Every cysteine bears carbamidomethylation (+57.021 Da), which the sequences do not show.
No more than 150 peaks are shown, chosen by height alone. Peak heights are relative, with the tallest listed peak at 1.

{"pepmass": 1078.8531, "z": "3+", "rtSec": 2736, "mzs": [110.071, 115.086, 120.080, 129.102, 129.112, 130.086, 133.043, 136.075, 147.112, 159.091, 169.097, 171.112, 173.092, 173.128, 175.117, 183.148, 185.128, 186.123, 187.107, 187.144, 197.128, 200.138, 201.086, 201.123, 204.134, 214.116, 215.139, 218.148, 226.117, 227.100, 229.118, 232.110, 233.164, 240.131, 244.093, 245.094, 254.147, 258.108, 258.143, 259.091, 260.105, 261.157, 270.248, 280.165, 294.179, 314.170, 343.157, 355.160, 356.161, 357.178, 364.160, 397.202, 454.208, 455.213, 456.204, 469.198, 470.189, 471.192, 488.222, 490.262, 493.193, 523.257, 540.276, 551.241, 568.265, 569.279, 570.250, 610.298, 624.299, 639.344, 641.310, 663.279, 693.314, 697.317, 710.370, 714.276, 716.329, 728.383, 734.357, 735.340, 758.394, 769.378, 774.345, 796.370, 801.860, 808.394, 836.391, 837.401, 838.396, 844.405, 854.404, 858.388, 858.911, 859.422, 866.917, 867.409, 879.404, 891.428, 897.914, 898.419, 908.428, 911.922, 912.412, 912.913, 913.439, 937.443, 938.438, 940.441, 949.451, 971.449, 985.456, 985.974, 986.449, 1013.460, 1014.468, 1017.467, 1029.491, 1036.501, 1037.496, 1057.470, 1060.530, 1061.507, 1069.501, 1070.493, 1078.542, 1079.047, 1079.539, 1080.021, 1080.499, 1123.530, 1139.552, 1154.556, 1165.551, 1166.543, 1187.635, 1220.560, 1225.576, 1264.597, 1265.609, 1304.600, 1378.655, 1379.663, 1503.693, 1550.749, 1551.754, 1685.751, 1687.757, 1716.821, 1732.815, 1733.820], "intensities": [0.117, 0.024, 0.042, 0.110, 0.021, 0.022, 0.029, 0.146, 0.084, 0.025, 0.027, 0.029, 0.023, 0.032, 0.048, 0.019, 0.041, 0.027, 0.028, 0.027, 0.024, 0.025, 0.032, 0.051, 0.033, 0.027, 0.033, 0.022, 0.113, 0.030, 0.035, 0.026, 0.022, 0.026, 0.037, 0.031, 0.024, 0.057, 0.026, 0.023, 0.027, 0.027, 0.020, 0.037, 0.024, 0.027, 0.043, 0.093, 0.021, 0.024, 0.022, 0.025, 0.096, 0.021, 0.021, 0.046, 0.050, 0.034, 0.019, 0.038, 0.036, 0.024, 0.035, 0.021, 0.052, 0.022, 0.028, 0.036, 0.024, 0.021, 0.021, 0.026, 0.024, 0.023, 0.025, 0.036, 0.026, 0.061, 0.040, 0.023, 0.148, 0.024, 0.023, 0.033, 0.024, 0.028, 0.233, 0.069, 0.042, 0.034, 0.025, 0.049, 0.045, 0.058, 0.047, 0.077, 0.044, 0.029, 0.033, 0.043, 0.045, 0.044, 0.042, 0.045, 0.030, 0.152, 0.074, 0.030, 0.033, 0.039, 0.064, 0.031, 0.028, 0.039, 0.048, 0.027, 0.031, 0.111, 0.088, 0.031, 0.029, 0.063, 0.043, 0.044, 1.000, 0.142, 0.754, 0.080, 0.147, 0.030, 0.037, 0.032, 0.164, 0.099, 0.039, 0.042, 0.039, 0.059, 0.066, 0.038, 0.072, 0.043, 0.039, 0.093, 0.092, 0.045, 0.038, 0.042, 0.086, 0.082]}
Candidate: IFTGAPM(+15.99)PEGADTVVPQENVEVTPEGVCFK (0.90)
Modified residues: oxidation on M7 | Chemical formula: C142H220N34O48S2 | Calculated monoisotopic mass: 3233.5261 Da | Precursor error: +3.5 ppm | Matched intensity: 30% | Backbone bonds with an ion: 16 of 29 | Neutral mass: 3233.537 Da
What each peak is: 836.391 = y7, 1165.551 = y10, 937.443 = y8, 226.117 = GAP internal, 1036.501 = y9, 129.102 = y1-H2O, 454.208 = y3, 355.160 = PQE internal, 1037.496 = y9 isotope, 1732.815 = y15, 147.112 = y1, 1733.820 = y15 isotope, 1378.655 = y12, 837.401 = y7 isotope, 1265.609 = y11 isotope, 1264.597 = y11, 258.108 = EGA internal, 470.189 = PEGAD internal, 858.388 = y15-NH3++, 866.917 = y15++, 469.198 = PQEN internal, 1070.493 = b11-H2O, 343.157 = ENV internal, 1379.663 = y12 isotope, 120.080 = imm F, 734.357 = b7, 1304.600 = b13, 490.262 = b5, 244.093 = GAD internal, 610.298 = y5, 471.192 = PM(+15.99)PE internal, 133.043 = imm C(cam), 1017.467 = b10, 261.157 = b2, 716.329 = b7-H2O, 624.299 = y11-NH3++, 294.179 = y2, 697.317 = PQENVE internal, 130.086 = y1-NH3, 233.164 = a2, 455.213 = y3 isotope, 356.161 = PQE internal isotope

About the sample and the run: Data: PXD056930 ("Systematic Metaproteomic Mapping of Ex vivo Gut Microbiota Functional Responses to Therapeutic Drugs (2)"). Recorded for this sample: organism: human gut metagenome; material: feces (ex vivo cultured gut microbiota). Digestion: trypsin. The fragmentation method was HCD, and the measurements were made on Orbitrap Exploris 480.